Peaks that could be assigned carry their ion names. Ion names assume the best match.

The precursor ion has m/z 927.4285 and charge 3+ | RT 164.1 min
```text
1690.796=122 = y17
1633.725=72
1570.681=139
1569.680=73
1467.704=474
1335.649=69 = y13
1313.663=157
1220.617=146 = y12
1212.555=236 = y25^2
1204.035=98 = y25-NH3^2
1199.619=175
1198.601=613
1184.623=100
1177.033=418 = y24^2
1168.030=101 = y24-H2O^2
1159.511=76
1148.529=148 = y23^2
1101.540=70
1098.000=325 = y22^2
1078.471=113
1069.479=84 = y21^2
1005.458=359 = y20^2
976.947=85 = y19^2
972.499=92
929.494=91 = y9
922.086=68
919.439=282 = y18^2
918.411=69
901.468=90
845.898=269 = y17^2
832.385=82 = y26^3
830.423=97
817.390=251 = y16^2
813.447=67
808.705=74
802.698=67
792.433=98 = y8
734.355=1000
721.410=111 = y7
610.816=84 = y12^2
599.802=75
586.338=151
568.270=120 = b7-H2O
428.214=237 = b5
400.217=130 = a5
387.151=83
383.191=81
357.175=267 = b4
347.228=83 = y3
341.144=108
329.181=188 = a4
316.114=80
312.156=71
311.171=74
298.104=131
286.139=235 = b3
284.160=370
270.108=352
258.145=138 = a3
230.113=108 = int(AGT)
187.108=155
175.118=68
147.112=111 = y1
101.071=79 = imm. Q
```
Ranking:
#1 N[Deamidated]GLAAGTGQGDFGPNSDGSFHASSSLTVK: 99%
Precursor mass error: -1.7 ppm
Matched intensity: 48%
Protein: IgG receptor FcRn large subunit p51 (FCGRT, P55899)
Location: 238-266
Species: Homo sapiens
Observed mass: 2779.264 Da
Order not shown by the fragments: N1-L3, P14-S16, G18-F20, S23-L26, T27-V28

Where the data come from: Sample: Homo sapiens. Sample conditions: fraction: 03. Proteolytic enzyme: trypsin. Fragmentation was carried out by HCD.